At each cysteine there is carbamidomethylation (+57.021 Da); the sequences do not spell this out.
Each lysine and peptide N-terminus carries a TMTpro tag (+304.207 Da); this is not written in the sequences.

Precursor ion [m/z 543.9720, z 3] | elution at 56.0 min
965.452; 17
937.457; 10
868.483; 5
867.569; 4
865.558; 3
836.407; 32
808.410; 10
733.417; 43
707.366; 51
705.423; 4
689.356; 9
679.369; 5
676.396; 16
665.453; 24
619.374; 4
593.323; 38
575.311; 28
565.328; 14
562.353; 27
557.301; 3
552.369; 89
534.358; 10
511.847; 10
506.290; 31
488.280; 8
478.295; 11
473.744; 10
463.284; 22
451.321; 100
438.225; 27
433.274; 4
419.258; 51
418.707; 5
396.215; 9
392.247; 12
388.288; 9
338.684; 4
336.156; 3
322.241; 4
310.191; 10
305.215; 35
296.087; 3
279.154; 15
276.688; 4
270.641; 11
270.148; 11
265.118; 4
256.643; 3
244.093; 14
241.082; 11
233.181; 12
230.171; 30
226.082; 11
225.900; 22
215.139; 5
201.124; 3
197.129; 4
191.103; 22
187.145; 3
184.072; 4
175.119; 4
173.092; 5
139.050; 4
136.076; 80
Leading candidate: NSSNEELTK (very high, 99%)
Elemental formula: C56[13C]14H118N14[15N]4O25
Precursor mass error: +4.6 ppm
Share of listed intensity explained: 56%
Bonds covered: 8 of 8
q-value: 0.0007
Organism: Rattus norvegicus
Precursor neutral mass: 1628.894 Da
Residues whose order the peaks leave open: none
Marked peaks: 187.145 [int(LT-CO)] | 197.129 [int(LT-H2O)] | 215.139 [int(LT)] | 226.082 [int(NE-H2O)] | 244.093 [int(NE)] | 276.688 [y2^2] | 305.215 [tag ion] | 419.258 [b1] | 451.321 [y1] | 478.295 [a2] | 488.280 [b2-H2O] | 506.290 [b2] | 534.358 [y2-H2O] | 552.369 [y2] | 565.328 [a3] | 575.311 [b3-H2O] | 593.323 [b3] | 665.453 [y3] | 679.369 [a4] | 689.356 [b4-H2O] | 707.366 [b4] | 808.410 [a5] | 836.407 [b5] | 937.457 [a6] | 965.452 [b6]

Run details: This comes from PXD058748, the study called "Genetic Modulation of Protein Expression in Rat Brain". Biological source: Rattus norvegicus. Experimental condition: material: whole brain. The protease used was trypsin. Fragmentation: HCD; instrument: Orbitrap Fusion.